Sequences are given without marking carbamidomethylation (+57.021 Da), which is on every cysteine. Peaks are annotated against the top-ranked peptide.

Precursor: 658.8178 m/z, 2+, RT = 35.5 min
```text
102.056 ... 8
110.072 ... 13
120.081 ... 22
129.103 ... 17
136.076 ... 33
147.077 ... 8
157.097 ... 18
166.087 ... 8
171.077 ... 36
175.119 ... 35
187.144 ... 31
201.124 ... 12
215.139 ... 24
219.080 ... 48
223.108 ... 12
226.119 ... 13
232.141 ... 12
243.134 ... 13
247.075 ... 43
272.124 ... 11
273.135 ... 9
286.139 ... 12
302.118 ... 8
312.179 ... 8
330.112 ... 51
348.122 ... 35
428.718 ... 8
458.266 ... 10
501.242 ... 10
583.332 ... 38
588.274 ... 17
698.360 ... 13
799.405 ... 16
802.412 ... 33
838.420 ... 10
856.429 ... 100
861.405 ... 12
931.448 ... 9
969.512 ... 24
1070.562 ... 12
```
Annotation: [(175.119, "y1"), (312.179, "y2"), (583.332, "y5"), (698.360, "y6"), (799.405, "y7"), (856.429, "y8"), (428.718, "y8++"), (969.512, "y9"), (1070.562, "y10"), (247.075, "b2"), (348.122, "b3"), (838.420, "y8-H2O"), (330.112, "b3-H2O"), (219.080, "a2"), (187.144, "int TI-CO"), (215.139, "int TI"), (110.072, "immonium H")]
Peptide: DMTIGTDSALHR
Estimated probability: 0.99
Mods: none
Molecular formula: C53H89N17O20S
Precursor error: +1.5 ppm
Precursor neutral mass: 1315.621 Da
Cleavage: one end was not made by the enzyme
Order not fixed by the main ion series: D1-M2, S8-L10

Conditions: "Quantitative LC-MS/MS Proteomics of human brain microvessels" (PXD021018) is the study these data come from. Material from Homo sapiens was analysed. Experimental condition: material: brain microvessels; extract: tryptic peptides (FASP). The protease used was trypsin. Recorded with HCD fragmentation (instrument: Q Exactive HF).